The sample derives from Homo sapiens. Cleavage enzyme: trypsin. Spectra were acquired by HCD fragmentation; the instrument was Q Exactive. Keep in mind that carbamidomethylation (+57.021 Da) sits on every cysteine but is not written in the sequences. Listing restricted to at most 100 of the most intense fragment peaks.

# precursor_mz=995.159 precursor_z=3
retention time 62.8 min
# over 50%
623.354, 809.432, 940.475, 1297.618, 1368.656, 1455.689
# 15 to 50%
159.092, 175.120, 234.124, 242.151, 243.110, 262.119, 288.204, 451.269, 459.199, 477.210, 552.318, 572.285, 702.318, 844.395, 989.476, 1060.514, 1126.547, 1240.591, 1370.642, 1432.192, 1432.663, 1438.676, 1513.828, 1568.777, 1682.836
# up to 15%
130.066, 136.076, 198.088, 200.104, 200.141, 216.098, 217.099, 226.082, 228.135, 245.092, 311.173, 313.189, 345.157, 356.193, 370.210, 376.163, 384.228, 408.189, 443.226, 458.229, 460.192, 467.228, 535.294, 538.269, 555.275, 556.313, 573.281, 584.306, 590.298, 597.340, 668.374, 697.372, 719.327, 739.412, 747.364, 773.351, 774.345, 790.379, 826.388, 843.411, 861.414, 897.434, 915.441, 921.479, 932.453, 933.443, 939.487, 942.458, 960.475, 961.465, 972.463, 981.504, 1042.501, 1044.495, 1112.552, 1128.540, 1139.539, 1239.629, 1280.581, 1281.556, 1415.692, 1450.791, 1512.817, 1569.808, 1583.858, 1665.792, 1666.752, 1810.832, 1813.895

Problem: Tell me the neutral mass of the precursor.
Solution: Neutral mass: 2982.455 Da; formula: (m/z − 1.00728) × 3.

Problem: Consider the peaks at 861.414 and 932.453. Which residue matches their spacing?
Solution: Measured gap 71.039 versus residue mass 71.037: a match to alanine (A).

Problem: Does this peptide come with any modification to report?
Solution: No, none to report.

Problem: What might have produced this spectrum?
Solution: NFNTLEAAAGALQNLSAGNWMWATYIR
Confidence in the match: very strong, 99%
Alternatives: none in contention

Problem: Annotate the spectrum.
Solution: immonium Y (136.076); immonium W (159.092); y1 (175.120); int NT-H2O (198.088); int AAG (200.104); int NL-CO (200.141); int NT (216.098); int NL (228.135); a2 (234.124); int LQ (242.151); int QN (243.110); b2-NH3 (245.092); b2 (262.119); y2 (288.204); int ALQ (313.189); int LQN (356.193); int GALQ (370.210); b3 (376.163); int QNLS (443.226); y3 (451.269); int NTLE (458.229); b4-H2O (459.199); b4 (477.210); y4-NH3 (535.294); y4 (552.318); y8-NH3²⁺ (555.275); b5-H2O (572.285); b5 (590.298); y5 (623.354); b6-NH3 (702.318); b7-NH3 (773.351); b7 (790.379); y6 (809.432); b8-H2O (843.411); b8-NH3 (844.395); b8 (861.414); y15-NH3²⁺ (897.434); b9 (932.453); y7 (940.475); b10 (989.476); b11-H2O (1042.501); b11 (1060.514); y8 (1126.547); y9 (1240.591); y10-NH3 (1280.581); y10 (1297.618); y11 (1368.656); b14 (1415.692); y12-NH3 (1438.676); y12 (1455.689); y13 (1568.777); y14-NH3 (1665.792); y14 (1682.836)

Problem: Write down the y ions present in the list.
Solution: y1, y2, y3, y4, y5, y6, y7, y8, y9, y10, y11, y12, y13 and y14.

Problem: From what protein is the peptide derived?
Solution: Splicing regulator ARVCF (ARVCF, O00192), residues 676 to 702.

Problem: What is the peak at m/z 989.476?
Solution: For m/z 989.476, the assignment is b10: the first 10 residues (NFNTLEAAAG), charge 1+.

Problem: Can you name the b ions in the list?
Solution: b2, b3, b4, b5, b7, b8, b9, b10, b11 and b14.